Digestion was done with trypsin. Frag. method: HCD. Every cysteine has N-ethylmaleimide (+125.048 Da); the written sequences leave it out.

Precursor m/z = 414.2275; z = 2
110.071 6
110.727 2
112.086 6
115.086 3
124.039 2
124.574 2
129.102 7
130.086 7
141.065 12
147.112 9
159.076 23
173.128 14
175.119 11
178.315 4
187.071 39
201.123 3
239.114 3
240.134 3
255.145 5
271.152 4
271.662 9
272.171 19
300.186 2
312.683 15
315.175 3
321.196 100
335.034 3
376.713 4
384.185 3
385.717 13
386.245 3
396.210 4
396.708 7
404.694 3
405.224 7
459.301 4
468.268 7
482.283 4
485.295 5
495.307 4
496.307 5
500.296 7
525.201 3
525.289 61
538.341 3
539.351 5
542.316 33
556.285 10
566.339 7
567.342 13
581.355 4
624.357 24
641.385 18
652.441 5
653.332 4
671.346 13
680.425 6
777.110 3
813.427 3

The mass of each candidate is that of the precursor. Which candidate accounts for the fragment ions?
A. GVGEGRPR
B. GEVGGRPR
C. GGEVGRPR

B fits best. A count of matched b and y ions gives 7 for A, 11 for B and 6 for C.

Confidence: 99%
Marked peaks: y1 at 175.119 | y2 at 272.171 | y4 at 485.295 | y5 at 542.316 | y5++ at 271.662 | y6 at 641.385 | y6++ at 321.196 | y7++ at 385.717 | b2 at 187.071 | b6 at 556.285 | b7 at 653.332 | y2-NH3 at 255.145 | y4-NH3 at 468.268 | y5-NH3 at 525.289 | y6-NH3 at 624.357 | y6-NH3++ at 312.683 | y7-H2O++ at 376.713 | a2 at 159.076 | p-H2O++ at 405.224 | internal GGR at 271.152 | R-NH3 immonium at 112.086